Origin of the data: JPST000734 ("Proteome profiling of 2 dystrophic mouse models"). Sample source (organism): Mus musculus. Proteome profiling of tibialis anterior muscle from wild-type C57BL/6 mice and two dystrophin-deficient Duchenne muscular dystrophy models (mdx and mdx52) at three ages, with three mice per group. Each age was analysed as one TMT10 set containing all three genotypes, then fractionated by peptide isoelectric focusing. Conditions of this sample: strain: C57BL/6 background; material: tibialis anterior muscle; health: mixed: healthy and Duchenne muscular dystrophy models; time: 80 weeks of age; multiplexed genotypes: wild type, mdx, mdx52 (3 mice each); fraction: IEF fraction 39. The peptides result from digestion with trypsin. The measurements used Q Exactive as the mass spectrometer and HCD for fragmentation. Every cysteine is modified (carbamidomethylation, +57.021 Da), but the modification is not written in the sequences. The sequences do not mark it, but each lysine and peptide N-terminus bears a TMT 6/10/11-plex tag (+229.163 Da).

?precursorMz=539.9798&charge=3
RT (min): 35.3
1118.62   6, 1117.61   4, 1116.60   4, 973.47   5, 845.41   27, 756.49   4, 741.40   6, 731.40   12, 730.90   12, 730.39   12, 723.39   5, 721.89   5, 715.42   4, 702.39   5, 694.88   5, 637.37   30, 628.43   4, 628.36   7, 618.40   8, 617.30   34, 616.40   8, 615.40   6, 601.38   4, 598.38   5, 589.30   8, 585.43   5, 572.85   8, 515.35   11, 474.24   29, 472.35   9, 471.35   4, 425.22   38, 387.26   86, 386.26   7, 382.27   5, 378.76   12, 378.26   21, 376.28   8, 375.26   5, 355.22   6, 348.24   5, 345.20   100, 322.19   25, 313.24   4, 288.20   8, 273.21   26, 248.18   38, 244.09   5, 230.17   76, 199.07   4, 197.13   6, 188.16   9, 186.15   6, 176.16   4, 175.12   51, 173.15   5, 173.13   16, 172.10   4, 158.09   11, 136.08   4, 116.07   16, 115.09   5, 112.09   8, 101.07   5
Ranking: {"DEEIEQLKR": "45%", "DEEIEQIKR": "45%"}
Leucine and isoleucine cannot be told apart here.
Observed mass: 1616.918 Da
Ion assignments (top candidate):
imm Q 101.07
imm R-NH3 112.09
y1-NH3 158.09
y1 175.12
whole tag 230.17
b1 345.20
y4^2+ 387.26
int(LK) 471.35
b2 474.24
y2-NH3 515.35
y7^2+ 572.85
y8-H2O^2+ 628.36
y3-NH3 628.43
y8^2+ 637.37
y4-NH3 756.49
b5 845.41
b6 973.47